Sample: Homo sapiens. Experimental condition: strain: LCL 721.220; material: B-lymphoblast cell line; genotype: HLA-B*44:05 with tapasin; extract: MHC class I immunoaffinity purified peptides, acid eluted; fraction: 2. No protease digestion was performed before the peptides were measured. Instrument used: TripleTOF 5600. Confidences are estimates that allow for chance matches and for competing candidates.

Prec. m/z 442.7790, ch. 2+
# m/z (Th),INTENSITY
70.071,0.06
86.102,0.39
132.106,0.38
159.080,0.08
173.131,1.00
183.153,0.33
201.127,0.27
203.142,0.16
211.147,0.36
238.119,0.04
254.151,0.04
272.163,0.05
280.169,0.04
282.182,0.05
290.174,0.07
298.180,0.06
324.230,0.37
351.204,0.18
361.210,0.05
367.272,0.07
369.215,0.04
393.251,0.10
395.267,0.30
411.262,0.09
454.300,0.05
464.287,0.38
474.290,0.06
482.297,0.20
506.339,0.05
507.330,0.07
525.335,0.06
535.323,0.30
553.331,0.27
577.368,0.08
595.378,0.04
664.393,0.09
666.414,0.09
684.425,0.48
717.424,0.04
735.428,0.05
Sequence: SIPILASAL (moderate); alternatively SLPLLAGTL (very low)
Different peptides fit this precursor.
Measured neutral mass: 883.543 Da
What each peak is under the best match: a2+ = 173.131, b2+ = 201.127, y2+ = 203.142, IP internal = 211.147, y3-H2O+ = 272.163, b3-H2O+ = 280.169, y3+ = 290.174, b3+ = 298.180, IPI internal = 324.230, y4+ = 361.210, b4-H2O+ = 393.251, PILA internal = 395.267, b4+ = 411.262, y5+ = 474.290, PILAS internal = 482.297, b5-H2O+ = 506.339, b6-H2O+ = 577.368, b6+ = 595.378, b7-H2O+ = 664.393, y7-H2O+ = 666.414, y7+ = 684.425, b8-H2O+ = 735.428